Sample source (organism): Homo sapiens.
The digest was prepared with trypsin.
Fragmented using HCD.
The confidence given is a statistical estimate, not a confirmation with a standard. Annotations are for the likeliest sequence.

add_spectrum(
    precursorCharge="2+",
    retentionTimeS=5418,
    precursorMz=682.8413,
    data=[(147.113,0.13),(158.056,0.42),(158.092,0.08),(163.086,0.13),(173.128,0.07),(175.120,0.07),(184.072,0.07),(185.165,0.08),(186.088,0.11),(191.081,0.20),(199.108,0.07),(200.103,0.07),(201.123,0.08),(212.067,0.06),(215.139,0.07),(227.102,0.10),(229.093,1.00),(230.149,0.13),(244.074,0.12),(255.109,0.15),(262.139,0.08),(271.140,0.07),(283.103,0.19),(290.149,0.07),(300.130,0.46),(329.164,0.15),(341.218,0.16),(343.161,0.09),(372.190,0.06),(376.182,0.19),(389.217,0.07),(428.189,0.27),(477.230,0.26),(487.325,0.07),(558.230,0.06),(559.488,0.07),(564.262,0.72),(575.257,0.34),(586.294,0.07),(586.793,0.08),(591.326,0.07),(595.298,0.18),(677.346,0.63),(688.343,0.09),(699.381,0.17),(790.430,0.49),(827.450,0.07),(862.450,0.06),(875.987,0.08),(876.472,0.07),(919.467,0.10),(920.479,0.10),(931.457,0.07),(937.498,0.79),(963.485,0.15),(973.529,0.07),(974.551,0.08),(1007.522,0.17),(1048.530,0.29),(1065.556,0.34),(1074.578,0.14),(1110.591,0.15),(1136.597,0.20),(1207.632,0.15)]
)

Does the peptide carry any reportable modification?
Yes. Modification entry: carbamylation on the N-terminus.

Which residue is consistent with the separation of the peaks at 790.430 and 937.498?
Observed difference: 147.068. Matching residue: phenylalanine (F). Residue mass: 147.068.

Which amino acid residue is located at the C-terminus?
Lysine, i.e. K.

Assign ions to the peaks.
147.113 (y1 +K) | 262.139 (y2 +D) | 376.182 (y3 +N) | 477.230 (y4 +T) | 564.262 (y5 +S) | 677.346 (y6 +L) | 790.430 (y7 +L) | 937.498 (y8 +F) | 1065.556 (y9 +Q) | 1136.597 (y10 +A) | 1207.632 (y11 +A) | 158.056 (b1 +(carb)-N) | 229.093 (b2 +A) | 300.130 (b3 +A) | 428.189 (b4 +Q) | 575.257 (b5 +F) | 688.343 (b6 +L) | 920.479 (y8-NH3) | 1048.530 (y9-NH3) | 212.067 (b2-NH3) | 283.103 (b3-NH3) | 558.230 (b5-NH3) | 173.128 (LS-CO internal) | 200.103 (AQ internal) | 201.123 (LS internal) | 271.140 (AAQ internal) | 389.217 (QFL internal)

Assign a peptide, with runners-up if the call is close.
(carb)-NAAQFLLSTNDK
Est. probability: 0.99
Lower-ranked matches: none

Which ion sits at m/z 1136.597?
The signal at m/z 1136.597 corresponds to y10, namely the last 10 residues (AQFLLSTNDK), charge 1+.

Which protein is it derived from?
Serine/threonine-protein phosphatase 2A 55 kDa regulatory subunit B alpha isoform (PPP2R2A, P63151), residues 106 to 117.

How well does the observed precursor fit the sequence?
Theory gives m/z 682.8439; the error is then -3.8 ppm.

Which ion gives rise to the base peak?
Ion b2 is the peak at m/z 229.093: the first 2 residues (NA), charge 1+.